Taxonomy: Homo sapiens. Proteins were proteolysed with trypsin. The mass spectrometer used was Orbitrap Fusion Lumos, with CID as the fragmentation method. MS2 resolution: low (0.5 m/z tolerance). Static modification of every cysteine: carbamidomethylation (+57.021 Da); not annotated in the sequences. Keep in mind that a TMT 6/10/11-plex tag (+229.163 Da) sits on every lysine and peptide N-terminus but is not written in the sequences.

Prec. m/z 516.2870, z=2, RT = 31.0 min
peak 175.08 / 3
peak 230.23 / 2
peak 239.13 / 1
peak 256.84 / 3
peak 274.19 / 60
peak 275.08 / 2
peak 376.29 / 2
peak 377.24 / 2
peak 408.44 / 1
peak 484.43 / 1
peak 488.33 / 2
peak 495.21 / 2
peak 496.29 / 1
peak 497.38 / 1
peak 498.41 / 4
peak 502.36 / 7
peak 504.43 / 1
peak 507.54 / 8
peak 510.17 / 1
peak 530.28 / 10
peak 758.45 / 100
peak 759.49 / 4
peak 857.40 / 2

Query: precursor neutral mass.
1030.559 Da, calculated as (m/z − 1.00728) × 2.

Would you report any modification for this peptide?
Modifications to report: none.

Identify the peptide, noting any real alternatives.
ANDLDVR (fairly high)

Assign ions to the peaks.
758.45 is b5, 274.19 is y2, 530.28 is b3, 759.49 is b5 13C, 175.08 is y1, 857.40 is b6

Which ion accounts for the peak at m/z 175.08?
m/z 175.08 is labelled y1, which refers to the last residue (R), charge 1+.